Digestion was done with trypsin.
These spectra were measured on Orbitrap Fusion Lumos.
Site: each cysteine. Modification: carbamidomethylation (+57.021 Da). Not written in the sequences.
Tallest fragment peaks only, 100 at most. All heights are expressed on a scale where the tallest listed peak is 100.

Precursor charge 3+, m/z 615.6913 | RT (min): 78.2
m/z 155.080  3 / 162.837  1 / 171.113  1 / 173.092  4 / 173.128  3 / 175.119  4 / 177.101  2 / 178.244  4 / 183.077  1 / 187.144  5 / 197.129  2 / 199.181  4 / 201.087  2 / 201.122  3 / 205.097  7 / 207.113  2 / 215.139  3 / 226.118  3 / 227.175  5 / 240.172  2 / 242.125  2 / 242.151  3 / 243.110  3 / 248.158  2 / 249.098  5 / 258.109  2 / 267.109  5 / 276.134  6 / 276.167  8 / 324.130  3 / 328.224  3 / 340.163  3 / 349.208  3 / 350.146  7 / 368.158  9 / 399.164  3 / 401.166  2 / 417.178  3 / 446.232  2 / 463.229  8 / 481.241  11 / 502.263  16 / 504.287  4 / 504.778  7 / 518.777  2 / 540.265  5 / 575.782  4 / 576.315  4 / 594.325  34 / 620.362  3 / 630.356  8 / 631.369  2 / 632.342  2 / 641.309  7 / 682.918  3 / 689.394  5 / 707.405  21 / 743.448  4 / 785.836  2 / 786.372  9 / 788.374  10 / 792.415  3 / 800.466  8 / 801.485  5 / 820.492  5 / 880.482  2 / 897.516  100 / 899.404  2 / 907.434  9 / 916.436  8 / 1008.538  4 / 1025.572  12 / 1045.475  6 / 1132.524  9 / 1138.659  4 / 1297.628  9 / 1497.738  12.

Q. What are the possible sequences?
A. [Acetyl]-SHTILLIQPGIKPETR (confident)

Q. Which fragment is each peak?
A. 155.080: internal PG, 171.113: internal GI, 175.119: y1, 187.144: internal TI-CO, 197.129: internal TI-H2O, 199.181: internal IL-CO, 215.139: internal TI, 226.118: internal QP, 227.175: internal IL, 242.151: internal IQ, 249.098: b2-H2O, 267.109: b2, 276.167: y2, 328.224: internal TIL, 340.163: a3, 350.146: b3-H2O, 368.158: b3, 463.229: b4-H2O, 481.241: b4, 502.263: y4, 504.287: y9-H2O(2+), 504.778: y9-NH3(2+), 576.315: b5-H2O, 594.325: b5, 630.356: y5, 682.918: y12(2+), 689.394: b6-H2O, 707.405: b6, 743.448: y6, 800.466: y7, 820.492: b7, 880.482: y8-NH3, 897.516: y8, 1008.538: y9-NH3, 1025.572: y9, 1138.659: y10
Another precursor seems to contribute: EAFSLFDKDGDGTITTK [z=3] - 201.087: b2, 248.158: y2, 349.208: y3, 620.362: y6, 792.415: y8, 907.434: y9, 1297.628: y12, 1497.738: y14